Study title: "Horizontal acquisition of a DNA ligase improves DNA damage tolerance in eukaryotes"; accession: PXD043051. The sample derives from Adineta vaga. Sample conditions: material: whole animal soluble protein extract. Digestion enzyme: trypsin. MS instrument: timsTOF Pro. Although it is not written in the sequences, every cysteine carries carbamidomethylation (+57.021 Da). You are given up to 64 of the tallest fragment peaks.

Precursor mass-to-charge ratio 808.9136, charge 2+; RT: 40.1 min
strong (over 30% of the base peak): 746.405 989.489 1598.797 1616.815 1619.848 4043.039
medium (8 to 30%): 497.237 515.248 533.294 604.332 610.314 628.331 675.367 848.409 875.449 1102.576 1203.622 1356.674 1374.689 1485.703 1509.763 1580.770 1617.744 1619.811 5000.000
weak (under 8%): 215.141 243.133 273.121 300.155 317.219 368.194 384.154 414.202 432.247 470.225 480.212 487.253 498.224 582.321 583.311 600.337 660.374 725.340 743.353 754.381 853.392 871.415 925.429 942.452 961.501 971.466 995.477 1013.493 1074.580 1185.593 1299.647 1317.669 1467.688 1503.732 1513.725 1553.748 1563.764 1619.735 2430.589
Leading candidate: LEGNTINEDAATAIGK (confidence 0.65); or LEGNTINEADATAIGK (confidence 0.30)
Two adjacent residues could be the other way round.
Interpreted peaks for the leading candidate: 215.141 a2; 243.133 b2; 273.121 internal GNT; 300.155 b3; 317.219 y3; 414.202 b4; 487.253 a5; 497.237 b5-18; 498.224 b5-17; 515.248 b5; 600.337 a6; 628.331 b6; 746.405 y8; 871.415 b8; 875.449 y9; 989.489 y10; 1102.576 y11; 1203.622 y12; 1299.647 y13-18; 1317.669 y13; 1356.674 y14-18; 1374.689 y14; 1503.732 y15; 1616.815 parent